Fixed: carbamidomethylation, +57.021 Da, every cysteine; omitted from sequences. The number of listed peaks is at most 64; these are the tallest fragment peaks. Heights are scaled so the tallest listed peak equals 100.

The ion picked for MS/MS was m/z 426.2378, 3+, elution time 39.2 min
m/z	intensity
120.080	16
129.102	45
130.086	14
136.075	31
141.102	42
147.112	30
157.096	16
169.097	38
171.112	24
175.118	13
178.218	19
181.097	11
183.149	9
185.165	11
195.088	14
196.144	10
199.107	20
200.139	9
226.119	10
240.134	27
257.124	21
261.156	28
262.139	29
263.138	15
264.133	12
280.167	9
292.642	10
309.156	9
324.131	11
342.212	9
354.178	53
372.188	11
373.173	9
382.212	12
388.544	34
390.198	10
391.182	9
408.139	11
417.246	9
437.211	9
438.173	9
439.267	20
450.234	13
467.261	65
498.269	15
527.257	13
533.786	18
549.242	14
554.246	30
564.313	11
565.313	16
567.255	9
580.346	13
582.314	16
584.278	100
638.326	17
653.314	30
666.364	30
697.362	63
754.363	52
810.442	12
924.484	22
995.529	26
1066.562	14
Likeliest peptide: IPAANILGHENK - 0.99
Formula: C56H93N17O17
Error: -1.5 ppm
Intensity explained: 56%
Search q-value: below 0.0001
Species: Homo sapiens
Neutral mass: 1275.692 Da
Residues whose order the peaks leave open: none
Ions assigned:
mz,ion
147.112,y1+
261.156,y2+
390.198,y3+
527.257,y4+
264.133,y4++
584.278,y5+
292.642,y5++
697.362,y6+
810.442,y7+
924.484,y8+
995.529,y9+
498.269,y9++
1066.562,y10+
533.786,y10++
582.314,y11++
388.544,y11+++
467.261,b5+
580.346,b6+
129.102,y1-H2O+
130.086,y1-NH3+
372.188,y3-H2O+
373.173,y3-NH3+
567.255,y5-NH3+
450.234,b5-NH3+
183.149,a2+
439.267,a5+
240.134,internal PAA
257.124,internal AAN
324.131,internal GHE
354.178,internal PAAN
437.211,internal LGHE
438.173,internal GHEN

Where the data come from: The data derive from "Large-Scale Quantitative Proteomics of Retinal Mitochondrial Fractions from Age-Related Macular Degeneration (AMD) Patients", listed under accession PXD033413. Source organism: Homo sapiens. Recorded for this sample: material: retinal pigment epithelium, organelle-enriched fraction; clinical group: no AMD (Minnesota Grading System stage 1). The digesting enzyme was trypsin. Note that the instrument was Orbitrap Fusion Lumos.